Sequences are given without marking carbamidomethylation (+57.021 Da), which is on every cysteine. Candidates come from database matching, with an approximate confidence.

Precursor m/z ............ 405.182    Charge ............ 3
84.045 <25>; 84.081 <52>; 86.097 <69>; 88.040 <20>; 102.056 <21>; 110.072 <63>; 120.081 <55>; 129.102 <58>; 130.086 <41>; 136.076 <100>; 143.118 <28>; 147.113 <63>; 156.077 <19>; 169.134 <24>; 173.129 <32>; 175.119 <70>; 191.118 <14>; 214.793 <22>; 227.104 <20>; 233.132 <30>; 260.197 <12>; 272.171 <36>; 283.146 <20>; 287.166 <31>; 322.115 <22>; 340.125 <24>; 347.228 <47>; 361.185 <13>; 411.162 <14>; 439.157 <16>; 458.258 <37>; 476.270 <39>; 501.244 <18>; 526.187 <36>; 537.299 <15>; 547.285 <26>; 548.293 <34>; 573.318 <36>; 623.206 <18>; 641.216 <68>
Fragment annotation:
y1 147.113
y2 260.197
y3 347.228
y4 476.270
y5 573.318
y5^2 287.166
b3 340.125
b4 411.162
b5 526.187
b6 641.216
y1-18 129.102
y1-17 130.086
y4-18 458.258
b3-18 322.115
b6-18 623.206
a1 88.040
internal-PE 227.104
internal-HADD 439.157
imm E-18 84.045
imm K-17 84.081
imm L/I 86.097
imm E 102.056
imm H 110.072
Putative IDs:
#1 DSHADDPESIK [99%]
Modified residues: none | Chemical formula: C49H76N14O22 | Bond coverage: 8 of 10 | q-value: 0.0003 | Protein's organism: Mus musculus | Neutral mass: 1212.524 Da

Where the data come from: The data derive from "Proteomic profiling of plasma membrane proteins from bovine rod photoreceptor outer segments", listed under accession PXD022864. Species in the dataset: Bos taurus and Mus musculus. Peptides were produced with trypsin as the protease. Fragmentation was carried out by HCD, with Q Exactive HF as the instrument.